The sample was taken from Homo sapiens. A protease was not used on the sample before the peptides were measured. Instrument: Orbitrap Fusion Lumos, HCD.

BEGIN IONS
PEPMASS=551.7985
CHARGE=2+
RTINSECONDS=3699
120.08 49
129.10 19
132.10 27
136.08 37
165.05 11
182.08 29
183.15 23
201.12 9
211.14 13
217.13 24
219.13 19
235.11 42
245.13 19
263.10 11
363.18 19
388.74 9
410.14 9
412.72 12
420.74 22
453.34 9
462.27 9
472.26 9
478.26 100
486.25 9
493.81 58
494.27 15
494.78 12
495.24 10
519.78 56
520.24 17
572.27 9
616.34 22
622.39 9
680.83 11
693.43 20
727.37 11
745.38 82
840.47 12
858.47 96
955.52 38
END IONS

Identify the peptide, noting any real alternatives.
FPIENRDVL
Chance of being right: 99%

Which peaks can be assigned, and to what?
120.08  imm F
132.10  y1
183.15  int. PI-28
211.14  int. PI
217.13  a2
245.13  b2
420.74  y7-18^2
478.26  y8^2
486.25  b8^2
616.34  y5
727.37  y6-18
745.38  y6
858.47  y7
955.52  y8

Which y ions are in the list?
y1, y5, y6, y7 and y8.

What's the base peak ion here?
The ion observed at m/z 478.26 is y8^2. It represents the last 8 residues (PIENRDVL), charge 2+.